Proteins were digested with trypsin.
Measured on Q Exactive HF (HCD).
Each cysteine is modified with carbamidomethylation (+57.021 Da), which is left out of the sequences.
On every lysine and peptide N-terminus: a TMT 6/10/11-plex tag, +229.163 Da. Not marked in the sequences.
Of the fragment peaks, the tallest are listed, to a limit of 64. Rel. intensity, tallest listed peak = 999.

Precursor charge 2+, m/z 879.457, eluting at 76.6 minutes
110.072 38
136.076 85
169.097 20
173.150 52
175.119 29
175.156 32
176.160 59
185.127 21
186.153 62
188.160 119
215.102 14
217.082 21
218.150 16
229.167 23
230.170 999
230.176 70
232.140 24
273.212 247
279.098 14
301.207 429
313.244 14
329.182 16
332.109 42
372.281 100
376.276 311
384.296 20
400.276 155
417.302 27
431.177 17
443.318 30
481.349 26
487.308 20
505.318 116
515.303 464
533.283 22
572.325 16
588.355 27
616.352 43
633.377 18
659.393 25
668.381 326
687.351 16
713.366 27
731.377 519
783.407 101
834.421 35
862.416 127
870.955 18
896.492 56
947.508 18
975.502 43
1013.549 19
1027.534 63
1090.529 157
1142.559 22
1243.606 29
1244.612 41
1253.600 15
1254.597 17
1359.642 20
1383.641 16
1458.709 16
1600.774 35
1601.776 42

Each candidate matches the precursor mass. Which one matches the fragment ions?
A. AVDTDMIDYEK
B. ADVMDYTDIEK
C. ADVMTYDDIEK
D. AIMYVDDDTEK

Option A: AVDTDMIDYEK. The matched b and y ions number 17 for A, 6 for B, 6 for C and 4 for D.

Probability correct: 0.99
Assignments: 230.170 [cleaved tag] | 731.377 [b5] | 515.303 [b3] | 301.207 [b1] | 668.381 [y3] | 376.276 [y1] | 273.212 [a1] | 1090.529 [b8] | 400.276 [b2] | 862.416 [b6] | 505.318 [y2] | 783.407 [y4] | 372.281 [a2] | 136.076 [immonium Y] | 1027.534 [y6] | 896.492 [y5] | 975.502 [b7] | 616.352 [b4] | 332.109 [internal-DTD] | 1244.612 [y8 iso1] | 834.421 [a6] | 1243.606 [y8] | 588.355 [a4] | 713.366 [b5-H2O] | 1142.559 [y7] | 217.082 [internal-DT] | 487.308 [a3] | 947.508 [a7] | 1254.597 [b9 iso1] | 431.177 [internal-VDTD] | 1253.600 [b9] | 215.102 [internal-VD] | 279.098 [internal-DY]